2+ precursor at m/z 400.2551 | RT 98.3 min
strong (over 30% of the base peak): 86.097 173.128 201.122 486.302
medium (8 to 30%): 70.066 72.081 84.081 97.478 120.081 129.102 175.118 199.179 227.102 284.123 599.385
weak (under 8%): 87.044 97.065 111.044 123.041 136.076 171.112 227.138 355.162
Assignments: y(1) at 175.118; y(4) at 486.302; y(5) at 599.385; b(2) at 201.122; a(2) at 173.128; imm(P) at 70.066; imm(L/I) at 86.097
Suggested sequence: SLLPTIR
How sure: very likely, 85%
Modified residues: none; Chemical formula: C36H66N10O10; Bonds covered: 3 of 6; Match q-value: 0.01; Protein: E3 ubiquitin-protein ligase UBR1 (UBR1, P19812); Organism: Saccharomyces cerevisiae; Precursor neutral mass: 798.496 Da

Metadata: The sample derives from Saccharomyces cerevisiae. Recorded for this sample: material: whole cell lysate, affinity pulldown eluate; medium: YPD; time: mid-exponential phase. Digestion: trypsin. For these measurements the instrument was Q Exactive.